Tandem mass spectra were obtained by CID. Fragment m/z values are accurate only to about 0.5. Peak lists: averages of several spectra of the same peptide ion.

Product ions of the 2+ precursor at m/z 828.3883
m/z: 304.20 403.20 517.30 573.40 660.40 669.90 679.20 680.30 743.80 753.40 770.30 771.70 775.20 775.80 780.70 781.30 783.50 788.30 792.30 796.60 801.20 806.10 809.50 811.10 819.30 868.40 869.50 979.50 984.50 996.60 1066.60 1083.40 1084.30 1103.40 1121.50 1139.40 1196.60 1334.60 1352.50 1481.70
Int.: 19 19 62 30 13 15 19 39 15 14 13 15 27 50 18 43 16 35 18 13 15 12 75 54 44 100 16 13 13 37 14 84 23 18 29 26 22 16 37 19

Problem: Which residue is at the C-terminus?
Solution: Arginine (R).

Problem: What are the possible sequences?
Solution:
1) GLEC(cam)LSQSTYNVER | 0.99

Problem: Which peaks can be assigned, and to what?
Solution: 304.20 = y2 | 403.20 = y3 | 517.30 = y4 | 680.30 = y5 | 781.30 = y6 | 868.40 = y7 | 996.60 = y8 | 1083.40 = y9 | 1196.60 = y10 | 679.20 = y11++ | 743.80 = y12++ | 573.40 = b5 | 660.40 = b6 | 788.30 = b7 | 1139.40 = b10 | 1352.50 = b12 | 1481.70 = b13 | 979.50 = y8-NH3 | 1066.60 = y9-NH3 | 669.90 = y11-H2O++ | 770.30 = b7-H2O | 1121.50 = b10-H2O | 1334.60 = b12-H2O | 819.30 = precursor-H2O++ | 869.50 = y7 iso1 | 1084.30 = y9 iso1